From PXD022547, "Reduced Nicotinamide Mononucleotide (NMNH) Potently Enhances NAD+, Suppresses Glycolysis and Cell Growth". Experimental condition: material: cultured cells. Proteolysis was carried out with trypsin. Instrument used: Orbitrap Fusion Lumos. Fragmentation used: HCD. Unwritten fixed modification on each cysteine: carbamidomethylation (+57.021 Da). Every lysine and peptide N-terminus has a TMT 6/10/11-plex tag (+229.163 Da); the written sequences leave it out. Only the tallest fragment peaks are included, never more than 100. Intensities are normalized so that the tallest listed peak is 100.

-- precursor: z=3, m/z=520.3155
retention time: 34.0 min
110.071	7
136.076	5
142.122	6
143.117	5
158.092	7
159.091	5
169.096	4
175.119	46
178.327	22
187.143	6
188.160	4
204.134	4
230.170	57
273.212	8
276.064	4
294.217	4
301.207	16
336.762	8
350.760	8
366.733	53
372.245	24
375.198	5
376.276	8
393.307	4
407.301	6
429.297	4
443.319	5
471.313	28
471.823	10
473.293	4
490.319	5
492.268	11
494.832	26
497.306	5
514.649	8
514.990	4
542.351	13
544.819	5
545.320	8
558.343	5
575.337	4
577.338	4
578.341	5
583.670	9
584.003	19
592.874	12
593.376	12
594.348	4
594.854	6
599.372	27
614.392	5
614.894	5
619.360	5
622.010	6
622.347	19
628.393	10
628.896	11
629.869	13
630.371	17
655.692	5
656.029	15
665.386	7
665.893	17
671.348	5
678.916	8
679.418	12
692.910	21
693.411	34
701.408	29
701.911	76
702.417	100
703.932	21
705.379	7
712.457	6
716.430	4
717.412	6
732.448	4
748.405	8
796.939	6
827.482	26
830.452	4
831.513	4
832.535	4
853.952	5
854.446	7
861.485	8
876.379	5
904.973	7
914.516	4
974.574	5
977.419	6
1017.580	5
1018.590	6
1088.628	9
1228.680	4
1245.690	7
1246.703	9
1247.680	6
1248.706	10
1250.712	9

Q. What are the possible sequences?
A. AAVAGLDKAER
Probability: 99%

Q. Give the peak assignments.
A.
- whole tag, 230.170
- y4++, 366.733
- y1, 175.119
- b10++ M+1, 693.411
- b3, 471.313
- b5, 599.372
- b7, 827.482
- b2, 372.245
- b10++, 692.910
- y10++ M+1, 630.371
- b1, 301.207
- y10++, 629.869
- b4, 542.351
- b8++ M+1, 593.376
- b8++, 592.874
- b9++ M+1, 628.896
- b9++, 628.393
- y8, 1088.628
- a1, 273.212
- y1-NH3, 158.092
- y7 M+1, 1018.590
- b6, 712.457
- y8++, 544.819
- y3, 375.198
- int KAE, 558.343
- a3, 443.319
- y7, 1017.580
- y9++, 594.348
- y5-NH3, 830.452

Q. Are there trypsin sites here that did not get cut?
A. The sequence shows 1: after K8.

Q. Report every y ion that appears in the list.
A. y1, y3, y4, y7, y8, y9 and y10.